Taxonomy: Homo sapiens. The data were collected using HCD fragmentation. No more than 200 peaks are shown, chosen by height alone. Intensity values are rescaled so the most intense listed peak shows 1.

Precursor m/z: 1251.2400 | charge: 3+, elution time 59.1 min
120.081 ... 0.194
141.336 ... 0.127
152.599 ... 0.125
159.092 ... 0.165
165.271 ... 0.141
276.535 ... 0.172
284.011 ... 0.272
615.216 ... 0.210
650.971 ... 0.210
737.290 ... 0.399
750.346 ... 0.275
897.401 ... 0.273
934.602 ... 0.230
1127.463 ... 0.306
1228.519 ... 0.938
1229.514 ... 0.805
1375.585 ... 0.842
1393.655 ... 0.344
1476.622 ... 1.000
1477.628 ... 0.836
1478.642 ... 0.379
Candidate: TKFDSGSGWPSFHDVINSEAITFTDDFSYGMHR (60%)
Peak identities: 120.081 = immonium F, 159.092 = immonium W, 750.346 = y6, 897.401 = y7, 1127.463 = y9, 1228.519 = y10, 1229.514 = y10 13C, 1375.585 = y11, 1393.655 = y24++, 1476.622 = y12, 1477.628 = y12 13C, 1478.642 = y12 13C2